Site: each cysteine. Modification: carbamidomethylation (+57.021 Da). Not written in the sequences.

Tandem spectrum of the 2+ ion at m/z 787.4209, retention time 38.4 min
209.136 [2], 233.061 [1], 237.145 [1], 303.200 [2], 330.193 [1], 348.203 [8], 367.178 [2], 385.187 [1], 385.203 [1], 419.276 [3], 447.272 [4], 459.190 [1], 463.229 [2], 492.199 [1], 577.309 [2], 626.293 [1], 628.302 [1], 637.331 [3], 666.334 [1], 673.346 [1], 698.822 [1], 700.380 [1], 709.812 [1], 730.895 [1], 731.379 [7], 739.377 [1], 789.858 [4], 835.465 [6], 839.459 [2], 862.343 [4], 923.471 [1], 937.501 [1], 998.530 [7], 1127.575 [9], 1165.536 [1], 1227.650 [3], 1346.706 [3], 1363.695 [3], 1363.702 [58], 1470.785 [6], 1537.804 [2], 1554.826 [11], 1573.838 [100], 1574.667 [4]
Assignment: LPHVEYVVVFTDR
Probability: 0.99
Chemical formula: C74H112N18O20 | Intensity explained: 73% | From protein: 3-methylmercaptopropionyl-CoA ligase (CCNA_00970, A0A0H3C895) | Protein's organism: Caulobacter vibrioides | Measured neutral mass: 1572.827 Da
Assignments: 1573.838 is prec; 1363.702 is y11; 1127.575 is y9; 348.203 is b3; 998.530 is y8; 835.465 is y7; 447.272 is b4; 637.331 is y5; 419.276 is a4; 463.229 is PHVE internal; 626.293 is PHVEY internal; 330.193 is b3-H2O; 739.377 is b6; 673.346 is y11-H2O(2+)

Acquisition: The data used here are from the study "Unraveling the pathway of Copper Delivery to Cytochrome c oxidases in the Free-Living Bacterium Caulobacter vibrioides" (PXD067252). The sample derives from Caulobacter vibrioides NA1000. Conditions of this sample: strain: NA1000; material: whole cells. The protease used was trypsin. What were the spectra measured on? timsTOF Pro.